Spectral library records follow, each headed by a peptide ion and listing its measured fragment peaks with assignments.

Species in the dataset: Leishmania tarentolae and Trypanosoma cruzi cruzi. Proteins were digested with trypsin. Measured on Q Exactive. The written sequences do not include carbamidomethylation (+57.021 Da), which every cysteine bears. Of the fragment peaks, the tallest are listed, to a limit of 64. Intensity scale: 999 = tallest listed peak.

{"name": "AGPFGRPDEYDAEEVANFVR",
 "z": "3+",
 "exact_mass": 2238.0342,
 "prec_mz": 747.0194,
 "mzs": [157.097,169.097,171.112,175.119,185.092,187.144,201.087,203.121,210.025,215.138,217.133,240.133,243.134,259.092,286.176,302.151,320.175,330.129,345.191,421.254,424.220,445.240,518.275,535.297,539.233,542.290,574.755,586.311,592.306,603.264,606.335,638.779,639.352,660.341,676.335,676.832,705.403,720.380,773.423,798.391,799.382,807.413,833.339,834.448,837.442,878.454,927.432,933.934,945.479,963.488,980.410,1005.010,1007.489,1007.969,1034.531,1055.540,1064.522,1090.496,1149.553,1205.522,1276.551,1405.590,1406.598,1534.649],
 "intensities": [80,196,149,224,76,571,85,78,225,390,129,166,79,98,207,87,151,87,89,85,90,77,78,353,442,240,111,160,95,123,999,146,367,154,76,113,639,90,106,81,76,142,158,681,80,82,177,136,94,379,95,123,86,134,231,138,115,77,131,350,183,112,123,119],
 "label": ["","","VA internal","y1","","","AE internal","","","","","","","EE internal","","GPF internal","","AEE internal","","y3","","","y4-17","y4","","","","b6","","b11^2+","y5","b12^2+","","","","","y6","","","b8","","","","y7","","","b9","y16^2+","y8-18","y8","","","","","y9","","","b10","y10","b11","b12","b13","b13 iso1","b14"]}
Est. probability: 99%

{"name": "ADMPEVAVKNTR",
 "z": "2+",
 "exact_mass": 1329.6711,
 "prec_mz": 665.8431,
 "mzs": [93.864,104.053,166.994,170.517,187.071,199.108,215.586,227.102,312.896,344.714,390.208,458.761,507.289,518.304,528.233,572.810,617.372,688.407,787.478,916.517,944.078,1013.571,1053.480],
 "intensities": [61,481,64,72,91,72,62,215,70,77,90,82,999,142,102,251,159,384,311,143,89,500,83],
 "label": ["","immonium M","","","b2","PE-28 internal","","PE internal","","","y3","y8^2+","y9^2+","y4","","y10^2+","y5","y6","y7","y8","","y9",""]}
Est. probability: 99%

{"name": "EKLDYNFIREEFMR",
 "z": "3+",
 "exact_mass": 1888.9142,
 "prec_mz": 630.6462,
 "mzs": [130.105,132.195,136.076,139.086,175.119,195.112,197.164,210.024,222.123,240.134,253.060,270.181,278.112,289.131,325.221,335.207,353.218,355.161,371.228,434.212,453.229,468.245,490.752,564.288,564.783,582.284,587.626,587.965,591.292,613.293,619.302,621.305,621.809,624.643,624.973,625.050,626.321,694.822,696.864,702.839,703.219,703.340,711.313,752.334,760.353,760.853,808.394,816.894,817.396,822.393,850.386,925.933,964.472,1459.662],
 "intensities": [33,15,28,24,84,23,19,17,70,281,15,35,17,16,40,60,52,19,32,27,47,26,34,35,29,55,24,87,32,18,25,61,113,33,177,17,22,27,20,360,26,502,23,31,378,564,39,402,999,45,29,18,20,23],
 "label": ["","","immonium Y","","y1","","","","","b2-18","","","YN internal","y2-17","","","b3-18","","b3","y6^2+","y3","b4-18","y7^2+","y8^2+","","","","","","","","y9^2+","","precursor-18^3+","precursor-17^3+","","","","","y10^2+","","y10^2+ iso1","y5","","y11^2+","y11^2+ iso1","","y12^2+","","","y6-17","","",""]}
Est. probability: 99%

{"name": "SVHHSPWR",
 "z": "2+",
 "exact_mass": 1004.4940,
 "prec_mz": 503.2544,
 "mzs": [70.066,82.099,86.819,97.505,106.366,110.071,110.079,149.045,159.113,167.055,175.119,179.038,225.099,239.096,258.098,275.125,299.061,306.155,324.165,341.675,344.976,401.195,410.204,415.036,458.252,527.274,545.285,682.340,819.401,1024.025,1039.552],
 "intensities": [55,70,47,118,54,999,79,90,282,215,244,57,74,93,111,194,416,280,399,200,105,98,535,182,169,75,561,878,163,75,80],
 "label": ["immonium P","","","","","immonium H","","","a2","","y1","","HS internal","","","HH internal","","b3-18","b3","y5^2+","","y6-18^2+","y6^2+","","y3","y4-18","y4","y5","y6","",""]}
Est. probability: 99%